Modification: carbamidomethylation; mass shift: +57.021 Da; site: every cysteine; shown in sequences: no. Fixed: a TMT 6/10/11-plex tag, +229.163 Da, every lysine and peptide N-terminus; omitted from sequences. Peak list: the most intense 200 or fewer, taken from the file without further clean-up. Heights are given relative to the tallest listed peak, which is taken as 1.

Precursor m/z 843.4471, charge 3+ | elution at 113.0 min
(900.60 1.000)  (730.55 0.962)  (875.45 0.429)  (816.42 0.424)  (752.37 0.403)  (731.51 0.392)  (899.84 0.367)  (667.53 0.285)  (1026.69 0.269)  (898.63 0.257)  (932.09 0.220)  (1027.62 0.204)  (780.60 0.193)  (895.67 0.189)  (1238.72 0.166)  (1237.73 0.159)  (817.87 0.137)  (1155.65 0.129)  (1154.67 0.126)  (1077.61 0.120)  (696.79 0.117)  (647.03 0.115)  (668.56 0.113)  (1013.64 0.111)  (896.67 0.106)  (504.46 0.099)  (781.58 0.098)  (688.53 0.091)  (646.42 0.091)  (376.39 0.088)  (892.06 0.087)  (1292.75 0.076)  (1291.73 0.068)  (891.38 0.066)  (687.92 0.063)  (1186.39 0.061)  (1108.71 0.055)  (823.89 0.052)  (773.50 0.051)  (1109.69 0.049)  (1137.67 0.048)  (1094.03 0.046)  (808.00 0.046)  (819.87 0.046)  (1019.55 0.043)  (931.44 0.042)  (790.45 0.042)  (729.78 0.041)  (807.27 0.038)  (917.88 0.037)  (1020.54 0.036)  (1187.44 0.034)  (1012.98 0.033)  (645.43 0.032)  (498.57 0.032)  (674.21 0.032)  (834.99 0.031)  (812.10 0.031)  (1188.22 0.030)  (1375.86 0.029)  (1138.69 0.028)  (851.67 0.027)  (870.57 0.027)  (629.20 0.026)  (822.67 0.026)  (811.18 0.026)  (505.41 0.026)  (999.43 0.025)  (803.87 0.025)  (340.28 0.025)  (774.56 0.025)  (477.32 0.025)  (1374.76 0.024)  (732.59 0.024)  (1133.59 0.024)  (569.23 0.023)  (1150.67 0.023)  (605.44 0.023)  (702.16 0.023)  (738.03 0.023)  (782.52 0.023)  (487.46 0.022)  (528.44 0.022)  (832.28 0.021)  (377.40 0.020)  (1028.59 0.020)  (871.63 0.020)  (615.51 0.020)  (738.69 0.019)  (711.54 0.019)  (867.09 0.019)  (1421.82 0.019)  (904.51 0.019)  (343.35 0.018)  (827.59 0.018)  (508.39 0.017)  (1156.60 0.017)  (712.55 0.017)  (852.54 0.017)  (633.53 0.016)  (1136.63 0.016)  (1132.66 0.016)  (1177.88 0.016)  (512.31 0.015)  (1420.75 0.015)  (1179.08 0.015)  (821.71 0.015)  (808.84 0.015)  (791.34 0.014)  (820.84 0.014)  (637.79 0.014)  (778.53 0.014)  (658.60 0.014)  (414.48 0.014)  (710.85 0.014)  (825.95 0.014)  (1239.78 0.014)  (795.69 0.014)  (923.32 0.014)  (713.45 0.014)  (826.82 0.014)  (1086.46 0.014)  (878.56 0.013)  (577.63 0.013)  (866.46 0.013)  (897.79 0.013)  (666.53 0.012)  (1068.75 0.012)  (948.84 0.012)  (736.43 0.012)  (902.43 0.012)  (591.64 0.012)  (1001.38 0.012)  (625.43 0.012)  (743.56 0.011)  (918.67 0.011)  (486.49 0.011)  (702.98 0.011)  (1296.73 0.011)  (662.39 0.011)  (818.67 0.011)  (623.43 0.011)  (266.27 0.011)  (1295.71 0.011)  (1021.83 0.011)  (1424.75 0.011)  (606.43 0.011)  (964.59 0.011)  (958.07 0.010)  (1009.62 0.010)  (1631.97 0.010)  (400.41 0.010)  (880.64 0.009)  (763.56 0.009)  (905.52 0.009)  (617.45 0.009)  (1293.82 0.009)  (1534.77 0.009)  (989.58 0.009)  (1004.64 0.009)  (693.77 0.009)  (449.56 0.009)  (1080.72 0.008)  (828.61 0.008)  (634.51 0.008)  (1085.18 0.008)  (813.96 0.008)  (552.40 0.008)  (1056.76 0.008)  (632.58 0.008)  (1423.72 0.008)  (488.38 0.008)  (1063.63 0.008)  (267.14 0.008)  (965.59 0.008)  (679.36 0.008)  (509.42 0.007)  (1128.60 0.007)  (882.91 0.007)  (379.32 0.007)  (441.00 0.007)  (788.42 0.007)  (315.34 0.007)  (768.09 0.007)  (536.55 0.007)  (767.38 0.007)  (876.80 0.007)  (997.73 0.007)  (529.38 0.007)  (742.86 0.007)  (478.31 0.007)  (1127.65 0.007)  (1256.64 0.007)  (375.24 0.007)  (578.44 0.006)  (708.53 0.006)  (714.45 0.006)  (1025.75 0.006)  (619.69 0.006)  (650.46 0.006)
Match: LGQSDPAPLQ(deam)HQMDIYQK (strong, 95%)
Modifications: deamidation on Q10 | Calculated monoisotopic mass: 2527.3147 Da | Share of listed intensity explained: 50% | Bond coverage: 13 of 17 | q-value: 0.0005 | Source protein: Transketolase (TKT, P29401) | Residues: 187-204 | Organism: Homo sapiens
Interpreted peaks: y(1) at 376.39; y(1) iso1 at 377.40; y(2)-NH3 at 487.46; y(2)-NH3 iso1 at 488.38; y(2) at 504.46; y(2) iso1 at 505.41; b(3) at 528.44; b(3) iso1 at 529.38; y(8)++ at 646.42; y(3) at 667.53; y(3) iso1 at 668.56; b(11)++ at 687.92; b(5) at 730.55; b(5) iso1 at 731.51; b(12)++ at 752.37; y(4) at 780.60; y(4) iso1 at 781.58; y(11)++ at 816.42; b(13)++ at 817.87; y(12)++ at 851.67; a(7) at 870.57; y(5) at 895.67; y(5) iso1 at 896.67; b(7) at 898.63; y(13)++ at 899.84; y(6) at 1026.69; y(6) iso1 at 1027.62; b(9) at 1108.71; y(7)-NH3 at 1137.67; y(7)-NH3 iso1 at 1138.69; y(7) at 1154.67; b(10) at 1237.73; y(8) at 1291.73; b(11) at 1374.76

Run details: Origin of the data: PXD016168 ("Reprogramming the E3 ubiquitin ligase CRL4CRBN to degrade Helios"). Organism: Homo sapiens. Sample conditions: run type: fraction series; strain: Jurkat; material: cells; health: T-cell acute lymphoblastic leukemia cell line; time: 4 hours; tmt channels: vehicle (DMSO) x3, ALV1 1 µM, ALV2 1 µM; fraction: 24. Digestion of the proteins employed trypsin. Recorded with CID fragmentation (instrument: Orbitrap Fusion Lumos). Fragment masses are of low resolution, good to about 0.5 m/z.